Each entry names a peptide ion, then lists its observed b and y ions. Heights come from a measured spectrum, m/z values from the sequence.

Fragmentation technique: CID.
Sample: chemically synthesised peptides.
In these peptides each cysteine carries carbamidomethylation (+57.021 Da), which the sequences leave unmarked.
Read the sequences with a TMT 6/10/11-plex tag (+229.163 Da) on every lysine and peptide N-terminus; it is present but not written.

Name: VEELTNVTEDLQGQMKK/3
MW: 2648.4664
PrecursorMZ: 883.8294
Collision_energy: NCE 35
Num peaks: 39
329.239 13 b1
367.270 5 y2(2+)
376.276 59 y1
432.791 5 y3(2+)
458.281 31 b2
496.820 5 y4(2+)
525.331 26 y5(2+)
587.324 44 b3
589.360 26 y6(2+)
645.902 100 y7(2+)
700.408 38 b4
703.416 38 y8(2+)
733.534 36 y2
767.937 15 y9(2+)
801.456 33 b5
818.461 56 y10(2+)
864.574 23 y3
867.995 18 y11(2+)
915.498 28 b6
925.016 18 y12(2+)
975.540 41 y13(2+)
992.633 10 y4
1014.567 49 b7
1032.082 31 y14(2+)
1049.654 64 y5
1096.604 33 y15(2+)
1115.615 18 b8
1137.606 36 b16(2+)
1161.125 31 y16(2+)
1177.713 21 y6
1244.657 15 b9
1290.797 10 y7
1359.684 59 b10
1405.824 8 y8
1472.768 8 b11
1534.866 3 y9
1600.827 8 b12
1635.914 5 y10
1785.907 3 b14

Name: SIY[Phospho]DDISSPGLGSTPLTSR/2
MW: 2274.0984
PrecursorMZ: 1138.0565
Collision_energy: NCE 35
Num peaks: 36
363.199 1 y3
430.286 4 b2
476.283 2 y4
543.301 2 y11(2+)
573.336 22 y5
586.817 4 y12(2+)
630.333 1 y13(2+)
673.316 13 b3
674.383 9 y6
744.389 1 y15(2+)
761.415 6 y7
788.343 41 b4
818.437 22 y8
903.370 59 b5
923.417 2 y17(2+)
931.521 6 y9
979.959 3 y18(2+)
988.542 16 y10
1016.454 28 b6
1085.595 100 y11
1103.486 8 b7
1172.627 44 y12
1190.518 10 b8
1259.659 29 y13
1287.571 5 b9
1344.592 3 b10
1372.743 53 y14
1457.676 15 b11
1487.770 36 y15
1514.698 5 b12
1601.730 1 b13
1602.797 6 y16
1702.777 2 b14
1845.827 3 y17
1912.914 2 b16
1958.911 2 y18

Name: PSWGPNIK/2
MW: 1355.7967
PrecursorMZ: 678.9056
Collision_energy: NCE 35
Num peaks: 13
376.276 44 y1
414.255 32 b2
489.360 15 y2
600.334 56 b3
603.403 7 y3
657.356 51 b4
700.456 53 y4
754.409 1 b5
757.477 100 y5
868.451 17 b6
943.556 32 y6
981.536 27 b7
1030.588 14 y7

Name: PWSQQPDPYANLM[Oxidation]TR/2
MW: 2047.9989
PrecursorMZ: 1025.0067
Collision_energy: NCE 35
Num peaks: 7
513.302 3 b2
600.334 3 b3
728.393 9 b4
856.451 29 b5
981.482 65 y8
1068.531 100 b7
1193.562 9 y10

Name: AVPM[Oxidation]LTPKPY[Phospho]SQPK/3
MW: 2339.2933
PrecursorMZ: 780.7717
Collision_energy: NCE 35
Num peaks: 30
301.207 16 b1
344.713 2 y4(2+)
376.276 23 y1
400.276 40 b2
473.328 27 y2
514.754 4 y6(2+)
601.387 5 y3
644.364 5 b4
656.907 39 b8(2+)
688.419 8 y4
693.383 19 y7(2+)
705.433 6 b9(2+)
741.910 100 y8(2+)
757.448 14 b5
792.434 8 y9(2+)
826.948 3 b10(2+)
848.976 3 y10(2+)
858.496 16 b6
870.464 5 b11(2+)
922.493 14 y11(2+)
931.449 9 y5
934.493 14 b12(2+)
955.548 1 b7
971.020 44 y12(2+)
983.020 2 b13(2+)
1020.554 4 y13(2+)
1028.502 57 y6
1312.806 3 b8
1385.759 4 y7
1482.812 2 y8

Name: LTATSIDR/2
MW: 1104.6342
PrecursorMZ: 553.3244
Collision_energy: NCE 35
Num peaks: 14
175.119 33 y1
290.146 1 y2
343.254 24 b1
403.230 2 y3
444.302 9 b2
490.262 3 y4
515.339 9 b3
591.310 5 y5
616.387 10 b4
662.347 9 y6
703.419 17 b5
763.394 38 y7
816.503 12 b6
931.530 100 b7